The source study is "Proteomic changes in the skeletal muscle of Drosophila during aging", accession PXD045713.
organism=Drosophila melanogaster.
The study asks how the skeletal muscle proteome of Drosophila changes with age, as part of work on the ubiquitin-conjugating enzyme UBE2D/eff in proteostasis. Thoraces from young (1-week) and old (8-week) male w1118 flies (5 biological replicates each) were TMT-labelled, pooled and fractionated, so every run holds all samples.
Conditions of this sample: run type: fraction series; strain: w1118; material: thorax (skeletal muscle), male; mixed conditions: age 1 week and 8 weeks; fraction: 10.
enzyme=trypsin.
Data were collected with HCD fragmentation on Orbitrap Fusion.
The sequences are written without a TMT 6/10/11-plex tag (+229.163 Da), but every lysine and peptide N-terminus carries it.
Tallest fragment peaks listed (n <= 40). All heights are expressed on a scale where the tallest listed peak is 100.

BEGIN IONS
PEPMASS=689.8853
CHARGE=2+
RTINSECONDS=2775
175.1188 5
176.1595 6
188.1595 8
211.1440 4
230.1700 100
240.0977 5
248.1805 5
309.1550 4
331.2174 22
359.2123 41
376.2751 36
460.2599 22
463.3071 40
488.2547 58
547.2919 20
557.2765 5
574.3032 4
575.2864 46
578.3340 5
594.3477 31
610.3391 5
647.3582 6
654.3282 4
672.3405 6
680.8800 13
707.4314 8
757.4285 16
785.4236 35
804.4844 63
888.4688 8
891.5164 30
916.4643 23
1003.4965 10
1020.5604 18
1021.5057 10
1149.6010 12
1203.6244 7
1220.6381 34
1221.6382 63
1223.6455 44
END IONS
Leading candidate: EESPLMSK
P(correct): 99%
Mods: only the fixed ones
Formula: C54[13C]8H105N11[15N]2O19S
Explained intensity: 75%
Measured neutral mass: 1377.756 Da
Ions assigned: internal PL 211.14; tag ion 230.17; a1 331.22; b1 359.21; y1 376.28; a2 460.26; y2 463.31; b2 488.25; a3 547.29; b3-H2O 557.28; b3 575.29; y3 594.35; b4-H2O 654.33; b4 672.34; precursor-H2O^2+ 680.88; y4 707.43; a5 757.43; b5 785.42; y5 804.48; a6 888.47; y6 891.52; b6 916.46; b7 1003.50; y7 1020.56